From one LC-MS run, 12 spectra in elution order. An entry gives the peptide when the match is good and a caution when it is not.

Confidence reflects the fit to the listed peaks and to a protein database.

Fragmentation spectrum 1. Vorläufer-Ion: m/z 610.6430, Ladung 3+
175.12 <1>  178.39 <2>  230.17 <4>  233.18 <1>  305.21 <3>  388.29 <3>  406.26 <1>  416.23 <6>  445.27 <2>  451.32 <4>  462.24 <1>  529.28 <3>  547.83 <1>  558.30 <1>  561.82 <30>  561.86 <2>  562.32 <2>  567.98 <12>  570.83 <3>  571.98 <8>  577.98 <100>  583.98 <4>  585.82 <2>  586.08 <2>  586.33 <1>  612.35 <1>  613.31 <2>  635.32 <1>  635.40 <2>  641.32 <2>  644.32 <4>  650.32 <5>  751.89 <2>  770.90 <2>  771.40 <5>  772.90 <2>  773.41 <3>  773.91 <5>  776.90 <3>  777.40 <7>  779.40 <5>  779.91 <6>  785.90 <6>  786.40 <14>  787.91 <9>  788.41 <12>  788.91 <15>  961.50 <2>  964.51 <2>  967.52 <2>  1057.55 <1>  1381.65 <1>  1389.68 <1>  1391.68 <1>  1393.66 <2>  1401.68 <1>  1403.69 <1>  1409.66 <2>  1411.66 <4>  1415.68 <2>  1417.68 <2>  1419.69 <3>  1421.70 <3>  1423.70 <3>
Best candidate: no peptide assigned

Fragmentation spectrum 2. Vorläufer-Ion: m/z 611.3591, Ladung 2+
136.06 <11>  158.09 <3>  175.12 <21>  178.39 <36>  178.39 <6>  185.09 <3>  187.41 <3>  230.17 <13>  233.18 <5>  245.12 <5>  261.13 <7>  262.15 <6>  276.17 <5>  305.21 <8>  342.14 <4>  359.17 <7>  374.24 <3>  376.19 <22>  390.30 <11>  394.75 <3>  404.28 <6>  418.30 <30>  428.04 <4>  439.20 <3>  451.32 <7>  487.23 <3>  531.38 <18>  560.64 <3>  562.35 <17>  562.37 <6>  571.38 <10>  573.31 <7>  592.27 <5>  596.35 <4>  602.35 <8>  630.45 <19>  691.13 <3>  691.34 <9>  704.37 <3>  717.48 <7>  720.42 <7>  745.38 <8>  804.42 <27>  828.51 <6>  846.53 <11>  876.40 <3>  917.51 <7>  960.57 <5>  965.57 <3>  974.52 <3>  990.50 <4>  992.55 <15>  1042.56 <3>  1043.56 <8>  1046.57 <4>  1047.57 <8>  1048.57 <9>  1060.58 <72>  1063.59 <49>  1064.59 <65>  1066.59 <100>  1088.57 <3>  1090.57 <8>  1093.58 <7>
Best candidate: [TMTpro]-LLVSENSR
Match confidence: very high
Lower-ranked matches: none
Annotation:
y1 175.12
y2 262.15
y3 376.19
y5 592.27
y6 691.34
y7 804.42
b1 418.30
b2 531.38
b3 630.45
b4 717.48
b5 846.53
b6 960.57
y1-NH3 158.09
y2-NH3 245.12
y3-NH3 359.17
y4-H2O 487.23
b5-H2O 828.51
a1 390.30
p-H2O++ 602.35
cleaved tag 305.21

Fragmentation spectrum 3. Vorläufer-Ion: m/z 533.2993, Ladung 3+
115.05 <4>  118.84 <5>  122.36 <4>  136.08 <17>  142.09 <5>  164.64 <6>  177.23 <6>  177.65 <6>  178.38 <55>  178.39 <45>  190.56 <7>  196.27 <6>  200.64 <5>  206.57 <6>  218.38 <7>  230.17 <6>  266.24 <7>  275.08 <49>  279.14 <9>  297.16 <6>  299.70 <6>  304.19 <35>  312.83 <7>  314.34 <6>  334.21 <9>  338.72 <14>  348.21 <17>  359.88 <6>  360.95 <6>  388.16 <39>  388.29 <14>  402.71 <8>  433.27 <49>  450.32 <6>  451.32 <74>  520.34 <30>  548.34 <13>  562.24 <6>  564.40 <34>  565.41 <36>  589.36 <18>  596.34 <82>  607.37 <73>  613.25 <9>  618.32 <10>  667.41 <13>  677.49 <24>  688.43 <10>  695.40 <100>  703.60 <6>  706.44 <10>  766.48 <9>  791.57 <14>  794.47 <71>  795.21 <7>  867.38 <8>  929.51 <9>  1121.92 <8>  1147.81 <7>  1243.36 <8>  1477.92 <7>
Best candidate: [TMTpro]-QYVVVSS[Phospho]K[TMTpro]
Match confidence: high
Lower-ranked matches: none
Annotation:
y1 451.32
y2 618.32
y4++ 402.71
b1 433.27
b2 596.34
b3 695.40
b4 794.47
y2-H3PO4 520.34
y3-H3PO4 607.37
y3-H3PO4++ 304.19
y4-H3PO4 706.44
a3 667.41
a4 766.48
Imm-Y 136.08

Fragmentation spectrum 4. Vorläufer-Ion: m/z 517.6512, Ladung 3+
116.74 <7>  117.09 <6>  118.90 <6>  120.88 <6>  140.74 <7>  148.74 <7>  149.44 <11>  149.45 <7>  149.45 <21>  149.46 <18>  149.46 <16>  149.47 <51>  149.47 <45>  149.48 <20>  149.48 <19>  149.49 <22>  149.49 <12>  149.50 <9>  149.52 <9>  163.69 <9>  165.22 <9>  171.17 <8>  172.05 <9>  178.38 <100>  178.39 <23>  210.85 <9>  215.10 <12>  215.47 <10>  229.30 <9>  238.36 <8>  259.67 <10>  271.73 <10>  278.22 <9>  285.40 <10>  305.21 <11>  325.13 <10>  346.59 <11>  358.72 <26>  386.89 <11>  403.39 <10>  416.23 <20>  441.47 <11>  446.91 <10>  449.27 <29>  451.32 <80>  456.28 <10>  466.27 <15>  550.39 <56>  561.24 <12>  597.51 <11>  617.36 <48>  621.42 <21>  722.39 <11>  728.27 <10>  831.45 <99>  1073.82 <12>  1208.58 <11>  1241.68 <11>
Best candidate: [TMTpro]-GSPAVDVAVK[TMTpro]
Match confidence: high
Lower-ranked matches: none
Annotation:
y1 451.32
y2 550.39
y3 621.42
b2 449.27
b4 617.36
b6 831.45
cleaved tag 305.21

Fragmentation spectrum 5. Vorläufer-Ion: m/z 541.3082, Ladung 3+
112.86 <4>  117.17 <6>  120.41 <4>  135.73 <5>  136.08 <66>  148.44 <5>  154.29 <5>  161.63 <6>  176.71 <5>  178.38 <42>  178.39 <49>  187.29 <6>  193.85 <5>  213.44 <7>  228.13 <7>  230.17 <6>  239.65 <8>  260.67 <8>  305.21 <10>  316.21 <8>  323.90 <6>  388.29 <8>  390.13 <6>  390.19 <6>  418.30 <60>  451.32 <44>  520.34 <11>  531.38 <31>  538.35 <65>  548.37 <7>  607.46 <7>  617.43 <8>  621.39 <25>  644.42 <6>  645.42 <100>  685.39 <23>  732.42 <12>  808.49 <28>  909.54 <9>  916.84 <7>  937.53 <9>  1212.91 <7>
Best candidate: [TMTpro]-LINYEM[Oxidation]SK[TMTpro]
Match confidence: high
Lower-ranked matches: none
Annotation:
y1 451.32
y2 538.35
y3 685.39
b1 418.30
b2 531.38
b3 645.42
b4 808.49
b5 937.53
y2-H2O 520.34
y2-H2O++ 260.67
y3-CH4SO 621.39
a3 617.43
a5 909.54
internal IN 228.13
Imm-Y 136.08
cleaved tag 305.21

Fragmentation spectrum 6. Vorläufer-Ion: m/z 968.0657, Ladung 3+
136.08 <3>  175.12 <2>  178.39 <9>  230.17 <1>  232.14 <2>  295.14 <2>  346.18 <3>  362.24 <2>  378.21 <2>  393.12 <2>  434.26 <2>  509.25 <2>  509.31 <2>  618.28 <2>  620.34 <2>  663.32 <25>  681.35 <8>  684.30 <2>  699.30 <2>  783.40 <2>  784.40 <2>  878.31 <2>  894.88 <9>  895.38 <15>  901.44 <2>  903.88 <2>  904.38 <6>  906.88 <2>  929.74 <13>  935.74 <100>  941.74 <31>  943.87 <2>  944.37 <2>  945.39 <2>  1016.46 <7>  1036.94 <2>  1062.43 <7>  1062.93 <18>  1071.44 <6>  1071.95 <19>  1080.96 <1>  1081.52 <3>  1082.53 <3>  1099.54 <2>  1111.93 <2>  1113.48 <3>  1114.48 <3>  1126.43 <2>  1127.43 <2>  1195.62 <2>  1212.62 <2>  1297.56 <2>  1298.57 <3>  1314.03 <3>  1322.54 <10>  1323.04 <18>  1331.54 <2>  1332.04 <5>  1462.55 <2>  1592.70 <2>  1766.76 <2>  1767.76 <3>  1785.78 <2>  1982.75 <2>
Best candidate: no confident match

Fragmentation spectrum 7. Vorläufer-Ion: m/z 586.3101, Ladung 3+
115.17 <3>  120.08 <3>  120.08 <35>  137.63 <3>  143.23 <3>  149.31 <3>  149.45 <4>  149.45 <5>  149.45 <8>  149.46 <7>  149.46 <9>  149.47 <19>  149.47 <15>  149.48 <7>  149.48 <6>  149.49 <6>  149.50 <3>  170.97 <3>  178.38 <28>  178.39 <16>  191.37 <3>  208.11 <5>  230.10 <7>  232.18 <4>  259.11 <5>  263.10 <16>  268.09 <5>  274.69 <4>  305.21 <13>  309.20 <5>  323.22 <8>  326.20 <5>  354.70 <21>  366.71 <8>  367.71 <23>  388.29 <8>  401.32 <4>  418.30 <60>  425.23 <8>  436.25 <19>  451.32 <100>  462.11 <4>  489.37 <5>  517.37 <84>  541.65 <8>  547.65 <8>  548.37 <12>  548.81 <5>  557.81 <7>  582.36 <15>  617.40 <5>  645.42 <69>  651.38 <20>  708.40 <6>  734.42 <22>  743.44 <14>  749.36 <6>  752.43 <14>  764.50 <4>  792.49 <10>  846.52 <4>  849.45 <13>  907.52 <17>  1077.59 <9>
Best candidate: [TMTpro]-LVQFDTS[Phospho]MK[TMTpro]
Match confidence: high
Lower-ranked matches: none
Annotation:
y1 451.32
y2 582.36
y3 749.36
b1 418.30
b2 517.37
b3 645.42
b4 792.49
b5 907.52
y3-H3PO4 651.38
y3-H3PO4++ 326.20
y4-H3PO4 752.43
b7-H3PO4 1077.59
a2 489.37
a4 764.50
internal FD 263.10
Imm-F 120.08
cleaved tag 305.21

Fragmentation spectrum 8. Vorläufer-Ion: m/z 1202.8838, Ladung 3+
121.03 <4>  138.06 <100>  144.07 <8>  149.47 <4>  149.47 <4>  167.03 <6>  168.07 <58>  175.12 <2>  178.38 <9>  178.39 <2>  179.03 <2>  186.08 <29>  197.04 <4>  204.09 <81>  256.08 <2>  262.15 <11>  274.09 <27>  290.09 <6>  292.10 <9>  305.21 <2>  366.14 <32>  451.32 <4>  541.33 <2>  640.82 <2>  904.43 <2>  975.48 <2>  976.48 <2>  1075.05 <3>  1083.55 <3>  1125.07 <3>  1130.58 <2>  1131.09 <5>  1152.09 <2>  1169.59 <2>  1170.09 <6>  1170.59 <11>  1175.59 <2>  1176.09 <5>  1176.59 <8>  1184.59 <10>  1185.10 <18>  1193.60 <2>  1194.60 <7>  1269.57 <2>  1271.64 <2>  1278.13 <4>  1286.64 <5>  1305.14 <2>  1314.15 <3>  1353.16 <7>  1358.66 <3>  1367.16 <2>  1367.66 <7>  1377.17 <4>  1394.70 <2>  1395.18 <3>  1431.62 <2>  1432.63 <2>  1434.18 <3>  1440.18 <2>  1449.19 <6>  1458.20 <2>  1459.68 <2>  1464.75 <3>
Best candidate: not identified

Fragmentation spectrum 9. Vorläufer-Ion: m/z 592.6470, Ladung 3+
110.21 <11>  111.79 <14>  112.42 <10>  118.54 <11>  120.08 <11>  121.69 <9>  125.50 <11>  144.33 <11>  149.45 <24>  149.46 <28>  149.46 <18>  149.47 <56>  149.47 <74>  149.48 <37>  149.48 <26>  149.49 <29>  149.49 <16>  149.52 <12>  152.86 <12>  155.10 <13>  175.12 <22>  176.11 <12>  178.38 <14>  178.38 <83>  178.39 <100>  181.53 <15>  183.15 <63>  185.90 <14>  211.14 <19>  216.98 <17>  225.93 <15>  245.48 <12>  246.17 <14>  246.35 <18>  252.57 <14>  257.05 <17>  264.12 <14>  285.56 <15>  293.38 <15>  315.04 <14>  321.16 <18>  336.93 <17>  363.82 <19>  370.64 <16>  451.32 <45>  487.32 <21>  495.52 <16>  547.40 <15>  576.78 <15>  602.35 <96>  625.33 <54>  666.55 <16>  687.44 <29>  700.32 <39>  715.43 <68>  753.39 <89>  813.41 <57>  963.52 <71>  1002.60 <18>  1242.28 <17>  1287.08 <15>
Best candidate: [TMTpro]-S[Phospho]IDLPIQSSLYR
Match confidence: high
Lower-ranked matches: none
Annotation:
y1 175.12
y5 625.33
y6 753.39
y8 963.52
b3 700.32
b4 813.41
y2-NH3 321.16
b2-H3PO4 487.32
b3-H3PO4 602.35
b4-H3PO4 715.43

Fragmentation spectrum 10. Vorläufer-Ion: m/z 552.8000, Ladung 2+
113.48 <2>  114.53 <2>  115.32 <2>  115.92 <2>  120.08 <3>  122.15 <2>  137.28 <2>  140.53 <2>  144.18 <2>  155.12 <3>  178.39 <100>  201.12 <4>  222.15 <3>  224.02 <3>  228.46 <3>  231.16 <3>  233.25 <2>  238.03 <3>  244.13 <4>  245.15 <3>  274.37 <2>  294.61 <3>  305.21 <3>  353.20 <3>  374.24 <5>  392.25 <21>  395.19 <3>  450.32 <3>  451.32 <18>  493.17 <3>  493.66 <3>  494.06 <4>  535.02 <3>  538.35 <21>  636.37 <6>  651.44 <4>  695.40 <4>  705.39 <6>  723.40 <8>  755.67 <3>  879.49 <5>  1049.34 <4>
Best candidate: unknown

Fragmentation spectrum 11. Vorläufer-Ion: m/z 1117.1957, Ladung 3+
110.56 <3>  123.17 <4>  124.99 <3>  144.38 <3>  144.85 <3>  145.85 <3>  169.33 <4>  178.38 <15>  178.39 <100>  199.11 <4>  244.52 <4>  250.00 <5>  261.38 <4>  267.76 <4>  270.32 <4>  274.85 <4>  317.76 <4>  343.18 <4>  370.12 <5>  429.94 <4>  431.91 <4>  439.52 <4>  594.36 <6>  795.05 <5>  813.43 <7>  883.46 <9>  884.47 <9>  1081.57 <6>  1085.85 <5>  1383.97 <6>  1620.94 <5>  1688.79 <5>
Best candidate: no reliable match

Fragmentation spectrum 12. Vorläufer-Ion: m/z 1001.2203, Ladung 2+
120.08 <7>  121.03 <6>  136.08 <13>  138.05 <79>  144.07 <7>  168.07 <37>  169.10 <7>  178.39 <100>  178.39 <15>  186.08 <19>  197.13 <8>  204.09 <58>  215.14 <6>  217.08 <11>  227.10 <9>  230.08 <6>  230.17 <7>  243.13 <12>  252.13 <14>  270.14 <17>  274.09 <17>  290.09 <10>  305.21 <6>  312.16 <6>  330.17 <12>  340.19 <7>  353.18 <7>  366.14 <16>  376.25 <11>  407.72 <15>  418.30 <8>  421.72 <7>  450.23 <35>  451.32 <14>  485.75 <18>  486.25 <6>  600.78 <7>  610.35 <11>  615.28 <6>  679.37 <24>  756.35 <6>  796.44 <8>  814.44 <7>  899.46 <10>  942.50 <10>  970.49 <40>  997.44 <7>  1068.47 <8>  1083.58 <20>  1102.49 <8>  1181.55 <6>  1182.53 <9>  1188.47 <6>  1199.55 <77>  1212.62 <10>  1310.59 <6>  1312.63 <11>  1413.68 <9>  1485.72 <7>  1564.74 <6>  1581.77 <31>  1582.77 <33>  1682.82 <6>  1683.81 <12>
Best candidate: unassigned

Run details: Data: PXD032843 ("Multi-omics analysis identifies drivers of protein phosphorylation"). The sample material stems from Mus musculus. Sample conditions: strain: Collaborative Cross strains (mixed in multiplex); material: kidney; treatment: fasted 6 hours; extract: Fe-NTA phosphopeptide enrichment; multiplexed samples: male and female mice of 58 Collaborative Cross strains plus pooled reference. enzyme=trypsin. The peptide ions were fragmented by HCD.